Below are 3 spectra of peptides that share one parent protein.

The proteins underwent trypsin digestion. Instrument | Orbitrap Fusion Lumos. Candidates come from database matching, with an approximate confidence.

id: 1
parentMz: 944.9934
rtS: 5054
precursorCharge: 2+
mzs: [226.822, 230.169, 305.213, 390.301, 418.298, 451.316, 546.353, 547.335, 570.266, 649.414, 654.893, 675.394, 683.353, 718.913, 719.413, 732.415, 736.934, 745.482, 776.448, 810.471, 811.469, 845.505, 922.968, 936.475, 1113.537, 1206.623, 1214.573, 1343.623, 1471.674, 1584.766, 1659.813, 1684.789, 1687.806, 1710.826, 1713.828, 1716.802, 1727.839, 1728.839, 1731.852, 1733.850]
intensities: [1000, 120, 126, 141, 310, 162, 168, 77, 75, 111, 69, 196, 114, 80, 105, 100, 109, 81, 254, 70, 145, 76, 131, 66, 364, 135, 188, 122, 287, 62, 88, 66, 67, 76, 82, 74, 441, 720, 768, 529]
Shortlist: {"(+304.21)-LQETPFGQ(+0.98)LTYMR": "very likely"}
Ion assignments:
intact tag 305.213
a1 390.301
b1 418.298
b2 546.353
y4 570.266
b3 675.394
y5 683.353
b4 776.448
parent-NH3^2+ 936.475
y9 1113.537
b8 1206.623
y10 1214.573
y11 1343.623
y12 1471.674

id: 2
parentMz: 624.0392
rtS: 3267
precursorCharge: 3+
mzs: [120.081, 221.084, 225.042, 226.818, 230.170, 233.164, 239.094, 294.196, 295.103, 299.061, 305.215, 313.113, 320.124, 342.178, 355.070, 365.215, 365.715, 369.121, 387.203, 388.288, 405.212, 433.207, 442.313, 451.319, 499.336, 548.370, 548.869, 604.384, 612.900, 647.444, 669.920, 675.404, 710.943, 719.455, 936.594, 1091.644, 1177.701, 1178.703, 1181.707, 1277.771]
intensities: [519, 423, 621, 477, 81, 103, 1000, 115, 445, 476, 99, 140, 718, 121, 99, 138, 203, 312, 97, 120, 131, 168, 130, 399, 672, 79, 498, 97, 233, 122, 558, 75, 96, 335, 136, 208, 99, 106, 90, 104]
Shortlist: {"GDFIVNQVNK(+304.21)K(+304.21)": "near certain"}
Ion assignments:
F immonium 120.081
intact tag 305.215
b3 320.124
internal-VNQ 342.178
a4 405.212
b4 433.207
y2^2+ 442.313
y1 451.319
y3^2+ 499.336
y4^2+ 548.869
y5-NH3^2+ 604.384
y5^2+ 612.900
y6^2+ 669.920
y7-NH3^2+ 710.943
y7^2+ 719.455

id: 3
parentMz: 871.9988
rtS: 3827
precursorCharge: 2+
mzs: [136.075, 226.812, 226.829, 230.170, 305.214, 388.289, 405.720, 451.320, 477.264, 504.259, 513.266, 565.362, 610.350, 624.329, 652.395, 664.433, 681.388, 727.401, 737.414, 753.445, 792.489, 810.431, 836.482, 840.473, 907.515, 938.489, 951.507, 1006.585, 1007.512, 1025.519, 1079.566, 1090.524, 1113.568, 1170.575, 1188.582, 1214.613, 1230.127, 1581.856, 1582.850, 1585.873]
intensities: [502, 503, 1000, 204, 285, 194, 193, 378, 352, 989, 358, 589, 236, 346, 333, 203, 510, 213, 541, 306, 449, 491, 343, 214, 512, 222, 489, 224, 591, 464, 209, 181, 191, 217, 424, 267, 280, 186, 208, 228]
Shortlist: {"(+304.21)-GDFIVN(+0.98)QVNK(+304.21)": "near certain"}
Ion assignments:
intact tag 305.214
y1 451.320
b2 477.264
y2 565.362
b3 624.329
y3 664.433
b4 737.414
y4 792.489
b5 836.482
y5 907.515
b6 951.507
y6 1006.585
b7 1079.566

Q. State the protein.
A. Elongation factor G 2 (fusA2, Q6MP77).

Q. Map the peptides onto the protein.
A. LQETPFGQLTYMR (318-330), GDFIVNQVNK (339-348), GDFIVNQVNKK (339-349).

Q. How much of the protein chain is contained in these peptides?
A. The covered part amounts to 24 of 702 residues (3%).